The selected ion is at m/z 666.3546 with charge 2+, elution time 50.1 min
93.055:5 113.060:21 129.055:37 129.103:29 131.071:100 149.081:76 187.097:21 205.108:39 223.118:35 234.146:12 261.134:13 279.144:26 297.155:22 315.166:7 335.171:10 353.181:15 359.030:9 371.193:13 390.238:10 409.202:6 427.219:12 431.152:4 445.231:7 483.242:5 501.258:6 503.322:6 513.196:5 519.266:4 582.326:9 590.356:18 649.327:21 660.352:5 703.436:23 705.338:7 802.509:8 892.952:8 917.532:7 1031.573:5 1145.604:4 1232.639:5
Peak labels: y2 +SK at 234.146, y4 +GV at 390.238, y5 +L at 503.322, y6 +S at 590.356, y7 +I at 703.436, y8 +V at 802.509, y9 +D at 917.532, y10 +N at 1031.573, y11 +N at 1145.604, y12 +S at 1232.639, y1-H2O at 129.103, b5-NH3 at 513.196
Best candidate: VSNNDVISLGVSK, good, 90%
PTMs: none | Elemental formula: C56H98N16O21 | Error: -11.0 ppm | Cleavages seen: 10 of 12 | From protein: FHA domain-containing protein, putative (PF3D7_1133700, Q8II28) | Residues: 368-380 | Protein's organism: Plasmodium falciparum | Observed mass: 1330.695 Da | Residues the ladder does not order: G10-V11, S12-K13

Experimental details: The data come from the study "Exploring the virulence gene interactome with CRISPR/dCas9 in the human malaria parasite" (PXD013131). The sample was prepared from Plasmodium falciparum 3D7. Peptides were produced with trypsin as the protease. Mass spectrometer Q Exactive HF-X, fragmentation HCD.